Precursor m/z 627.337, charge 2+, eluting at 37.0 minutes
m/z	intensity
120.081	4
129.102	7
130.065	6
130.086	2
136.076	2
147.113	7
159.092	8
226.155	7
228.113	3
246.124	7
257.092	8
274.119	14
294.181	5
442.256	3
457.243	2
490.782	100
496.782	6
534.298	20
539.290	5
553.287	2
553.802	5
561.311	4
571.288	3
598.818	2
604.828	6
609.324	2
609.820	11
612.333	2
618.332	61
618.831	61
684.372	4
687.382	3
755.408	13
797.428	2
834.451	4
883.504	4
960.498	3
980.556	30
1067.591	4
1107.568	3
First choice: WSPKALNYFK
Match confidence: 99%
Modifications: none | Elemental formula: C62H88N14O14 | Calculated mass: 1252.6604 Da | Share of listed intensity explained: 85% | Cleavages seen: 9 of 9
Fragment annotation:
120.081	4	Imm-F
129.102	7	y1-H2O
130.065	6	unknown
130.086	2	y1-NH3
136.076	2	Imm-Y
147.113	7	y1
159.092	8	Imm-W
226.155	7	int PK
228.113	3	unknown
246.124	7	a2
257.092	8	unknown
274.119	14	b2
294.181	5	y2
442.256	3	y7^2
457.243	2	y3
490.782	100	y8^2
496.782	6	unknown
534.298	20	y9^2
539.290	5	unknown
553.287	2	unknown
553.802	5	unknown
561.311	4	unknown
571.288	3	y4
598.818	2	unknown
604.828	6	unknown
609.324	2	unknown
609.820	11	unknown
612.333	2	unknown
618.332	61	precursor-H2O^2
618.831	61	precursor-H2O^2 iso1
684.372	4	y5
687.382	3	int PKALNY
755.408	13	y6
797.428	2	b7
834.451	4	unknown
883.504	4	y7
960.498	3	b8
980.556	30	y8
1067.591	4	y9
1107.568	3	b9

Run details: Recorded for this sample: run type: standard. Fragmentation type: HCD. Material: synthetic peptides.